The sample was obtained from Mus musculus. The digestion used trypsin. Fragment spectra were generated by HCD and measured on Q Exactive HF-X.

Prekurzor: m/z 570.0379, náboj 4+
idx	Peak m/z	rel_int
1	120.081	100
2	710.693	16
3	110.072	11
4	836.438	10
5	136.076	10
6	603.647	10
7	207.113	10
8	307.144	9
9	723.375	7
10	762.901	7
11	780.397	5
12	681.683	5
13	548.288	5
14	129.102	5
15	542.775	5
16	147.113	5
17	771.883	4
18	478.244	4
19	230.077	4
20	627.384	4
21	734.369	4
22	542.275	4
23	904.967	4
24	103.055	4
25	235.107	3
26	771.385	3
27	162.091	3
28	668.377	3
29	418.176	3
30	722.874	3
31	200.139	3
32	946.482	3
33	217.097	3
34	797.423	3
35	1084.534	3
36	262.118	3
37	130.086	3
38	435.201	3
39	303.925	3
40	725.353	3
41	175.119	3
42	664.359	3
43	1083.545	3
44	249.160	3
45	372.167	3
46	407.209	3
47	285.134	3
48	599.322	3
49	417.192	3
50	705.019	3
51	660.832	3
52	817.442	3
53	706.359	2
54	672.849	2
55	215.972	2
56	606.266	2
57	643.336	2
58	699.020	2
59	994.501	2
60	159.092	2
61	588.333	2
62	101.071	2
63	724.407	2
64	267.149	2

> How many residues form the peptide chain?
18 residues in total.

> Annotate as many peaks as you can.
y1	147.113
y2	307.144
y3	435.201
y4	548.288
y8	994.501
y11^2	706.359
y12^2	762.901
y13^2	836.438
y14^2	904.967
y14^3	603.647
y16^3	681.683
y17^3	710.693
b2	235.107
b5	606.266
b12^2	734.369
y1-H2O	129.102
y1-NH3	130.086
y3-H2O	417.192
y3-NH3	418.176
b2-H2O	217.097
b12-H2O^2	725.353
a2	207.113
int(FH)	285.134
int(SFH)	372.167
Q immonium	101.071
H immonium	110.072
F immonium	120.081
Y immonium	136.076

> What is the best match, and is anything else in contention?
* FSSFHFLNRFPSVYLQC[Carbamidomethyl]K (near certain)

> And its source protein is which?
Scavenger receptor cysteine-rich domain-containing protein DMBT1 (Dmbt1, Q60997), residues 1962 to 1979.

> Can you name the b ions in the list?
b2, b5 and b12.